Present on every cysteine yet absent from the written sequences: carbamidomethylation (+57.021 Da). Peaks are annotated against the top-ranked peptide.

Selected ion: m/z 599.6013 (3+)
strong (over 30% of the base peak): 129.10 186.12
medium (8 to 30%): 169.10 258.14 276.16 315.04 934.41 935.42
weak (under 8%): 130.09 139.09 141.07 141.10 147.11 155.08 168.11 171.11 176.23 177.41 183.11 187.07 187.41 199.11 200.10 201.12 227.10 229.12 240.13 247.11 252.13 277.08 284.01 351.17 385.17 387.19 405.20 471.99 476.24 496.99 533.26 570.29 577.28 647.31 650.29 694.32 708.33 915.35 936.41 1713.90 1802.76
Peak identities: y1+ +K at 147.11; y2+ +E at 276.16; y3+ +E at 405.20; y4+ +A at 476.24; y5+ +T at 577.28; y6+ +M at 708.33; y8+ +PE at 934.41; b2+ +VE at 229.12; y1-H2O+ at 129.10; y1-NH3+ at 130.09; y2-H2O+ at 258.14; y3-H2O+ at 387.19; a2+ at 201.12; y8+ isotope at 935.42
Proposed peptides:
  VEEM(ox)TEKPEMTAEEK, 99%
Elemental formula: C73H121N17O31S2 | Theoretical neutral mass: 1795.7856 Da | Precursor mass error: -2.0 ppm | Intensity explained: 58% | Source protein: Cilia- and flagella-associated protein 36 (CFAP36, Q96G28) | Organism: Homo sapiens | Observed mass: 1795.782 Da

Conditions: The analysed material came from Homo sapiens. Acquired with HCD fragmentation.